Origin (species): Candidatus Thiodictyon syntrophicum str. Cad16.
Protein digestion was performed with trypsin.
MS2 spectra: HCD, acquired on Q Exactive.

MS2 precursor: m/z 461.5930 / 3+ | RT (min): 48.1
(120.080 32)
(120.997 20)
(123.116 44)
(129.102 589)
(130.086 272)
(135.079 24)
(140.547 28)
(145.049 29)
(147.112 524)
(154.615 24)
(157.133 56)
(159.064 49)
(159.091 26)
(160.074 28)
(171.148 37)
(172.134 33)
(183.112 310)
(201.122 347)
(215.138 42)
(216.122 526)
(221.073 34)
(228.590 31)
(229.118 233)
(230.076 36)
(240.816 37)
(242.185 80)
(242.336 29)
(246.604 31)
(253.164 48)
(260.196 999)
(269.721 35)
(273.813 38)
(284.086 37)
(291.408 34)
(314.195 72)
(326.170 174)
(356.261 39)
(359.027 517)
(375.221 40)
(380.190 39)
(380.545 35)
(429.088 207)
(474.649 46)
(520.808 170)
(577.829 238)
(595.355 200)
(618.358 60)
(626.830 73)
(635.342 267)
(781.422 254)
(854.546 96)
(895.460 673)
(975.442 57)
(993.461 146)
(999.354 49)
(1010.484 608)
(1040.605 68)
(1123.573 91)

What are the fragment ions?
147.112 y1 | 260.196 y2 | 375.221 y3 | 854.546 y7 | 1040.605 y9 | 520.808 y9++ | 577.829 y10++ | 635.342 y11++ | 229.118 b2 | 895.460 b8 | 1123.573 b10 | 129.102 y1-H2O | 130.086 y1-NH3 | 242.185 y2-H2O | 626.830 y11-NH3++ | 201.122 a2 | 230.076 internal DN | 326.170 internal PLD

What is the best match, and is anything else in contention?
1. LDNGELRPLDLK (confidence 99%)

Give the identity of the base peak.
m/z 260.196 is identified as y2, representing the last 2 residues (LK), charge 1+.

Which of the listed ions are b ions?
b2, b8 and b10.

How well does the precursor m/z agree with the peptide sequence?
The error is +0.5 ppm, given a calculated m/z of 461.5928.